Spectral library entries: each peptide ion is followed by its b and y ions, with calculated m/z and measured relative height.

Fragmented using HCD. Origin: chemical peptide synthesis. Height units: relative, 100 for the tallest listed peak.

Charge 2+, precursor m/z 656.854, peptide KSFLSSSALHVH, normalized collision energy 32
156.0768 100 y1
216.1343 6 b2
255.1452 27 y2
392.2041 16 y3
476.2867 8 b4
505.2881 6 y4
529.7851 28 b10^2
579.3193 8 b11^2
663.3573 7 y6
750.3893 12 y7
808.4199 8 b8
837.4213 34 y8
921.5040 34 b9
950.5054 17 y9
1058.5629 29 b10
1097.5739 13 y10
1157.6313 43 b11
1184.6058 21 y11

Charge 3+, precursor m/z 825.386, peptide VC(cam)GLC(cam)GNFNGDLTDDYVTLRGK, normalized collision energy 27
147.1128 17 y1
260.1064 49 b2
317.1278 62 b3
360.2354 15 y3
430.2119 13 b4
473.3195 9 y4
574.3671 32 y5
673.4355 26 y6
726.8701 8 y13^2
783.8915 19 y14^2
836.4988 25 y7
857.4258 17 y15^2
914.4472 9 y16^2
942.9579 55 y17^2
951.5258 19 y8
1022.9733 91 y18^2
1066.5527 32 y9
1079.5153 17 y19^2
1108.0260 100 y20^2
1167.6005 34 y10
1188.0414 11 y21^2
1280.6844 13 y11
1452.7329 13 y13
1566.7759 15 y14

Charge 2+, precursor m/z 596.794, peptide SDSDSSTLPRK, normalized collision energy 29
147.1128 6 y1
203.0663 88 b2
290.0983 28 b3
303.2139 6 y2
394.7349 28 y7^2
400.2667 97 y3
405.1252 28 b4
452.2484 19 y8^2
492.1573 12 b5
495.7644 100 y9^2
513.3508 38 y4
553.2778 22 y10^2
614.3984 59 y5
701.4304 72 y6
788.4625 84 y7
903.4894 41 y8
990.5214 53 y9
1046.4749 9 b10

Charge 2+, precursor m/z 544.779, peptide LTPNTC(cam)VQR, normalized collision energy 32
175.1190 16 y1
215.1390 14 b2
303.1775 6 y2
402.2459 4 y3
437.7136 100 y7^2
488.2375 7 y8^2
562.2766 7 y4
663.3243 21 y5
777.3672 22 y6
786.3815 1 b7
874.4200 49 y7
914.4400 2 b8

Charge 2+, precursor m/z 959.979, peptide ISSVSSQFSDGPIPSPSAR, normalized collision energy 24
175.1190 4 y1
201.1234 2 b2
246.1561 2 y2
288.1554 3 b3
387.2238 3 b4
430.2408 26 y4
474.2558 2 b5
517.2729 4 y5
561.2878 2 b6
614.3256 100 y6
689.3464 5 b7
766.8706 3 y15^2
816.4048 2 y16^2
824.4625 8 y8
836.4149 6 b8
859.9208 4 y17^2
881.4839 22 y9
903.4368 3 y18^2
923.4469 2 b9
996.5109 9 y10
1038.4739 9 b10
1083.5430 21 y11
1095.4952 3 b11
1192.5481 2 b12
1230.6113 20 y12
1305.6321 25 b13
1358.6699 6 y13
1445.7019 10 y14
1489.7169 6 b15
1532.7340 15 y15

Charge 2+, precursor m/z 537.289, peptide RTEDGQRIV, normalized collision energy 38
118.0863 6 y1
231.1703 8 y2
258.1561 6 b2
344.1565 1 b6^2
387.1987 23 b3
387.2714 4 y3
408.7141 6 y7^2
422.2070 65 b7^2
478.7491 12 b8^2
502.2256 98 b4
559.2471 20 b5
572.3515 100 y5
687.3057 19 b6
816.4210 17 y7
917.4687 28 y8

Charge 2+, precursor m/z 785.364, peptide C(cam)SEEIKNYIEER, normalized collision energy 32
175.1190 26 y1
248.0699 30 b2
304.1616 45 y2
377.1125 34 b3
433.2041 17 y3
476.2484 8 y7^2
506.1552 70 b4
532.7904 6 y8^2
546.2882 18 y4
597.3117 5 y9^2
619.2392 11 b5
661.8329 13 y10^2
705.3490 17 y11^2
709.3515 30 y5
747.3342 1 b6
823.3945 79 y6
861.3771 4 b7
951.4894 100 y7
1024.4404 4 b8
1064.5735 42 y8
1137.5245 2 b9
1193.6161 25 y9
1266.5671 3 b10
1322.6587 17 y10
1409.6907 4 y11

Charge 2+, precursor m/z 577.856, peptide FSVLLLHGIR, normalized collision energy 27
175.1190 13 y1
235.1077 29 b2
288.2030 4 y2
298.1874 2 y5^2
334.1761 31 b3
345.2245 35 y3
354.7294 10 y6^2
411.2714 36 y7^2
447.2602 26 b4
460.8056 54 y8^2
482.2834 79 y4
504.3217 40 y9^2
560.3442 17 b5
595.3674 100 y5
673.4283 6 b6
708.4515 99 y6
810.4872 12 b7
821.5356 79 y7
867.5087 5 b8
920.6040 29 y8
980.5928 7 b9
1007.6360 11 y9

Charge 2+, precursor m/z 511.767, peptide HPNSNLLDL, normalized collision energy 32
132.1019 61 y1
235.1190 32 b2
247.1288 70 y2
275.6221 11 b5^2
550.2368 57 b5
663.3209 100 b6
776.4050 33 b7
891.4319 27 b8

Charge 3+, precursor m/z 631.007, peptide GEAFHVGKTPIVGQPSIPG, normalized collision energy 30
173.0921 100 y2
187.0713 2 b2
258.1085 2 b3
286.1761 2 y3
542.2358 4 b5
569.3062 2 b11^2
618.8404 3 b12^2
641.3042 7 b6
647.3511 1 b13^2
698.3256 1 b7
711.3804 13 b14^2
759.9068 2 b15^2
803.4229 6 b16^2
859.9648 3 b17^2
927.4683 1 b9
1137.6051 2 b11
1236.6736 3 b12
1421.7535 3 b14

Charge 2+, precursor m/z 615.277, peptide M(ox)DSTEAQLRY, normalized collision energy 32
182.0812 27 y1
263.0696 89 b2
338.1823 32 y2
350.1017 19 b3
451.2664 33 y3
579.3250 39 y4
580.1919 2 b5
650.3621 100 y5
779.4046 76 y6
880.4523 91 y7
967.4843 94 y8
1082.5112 31 y9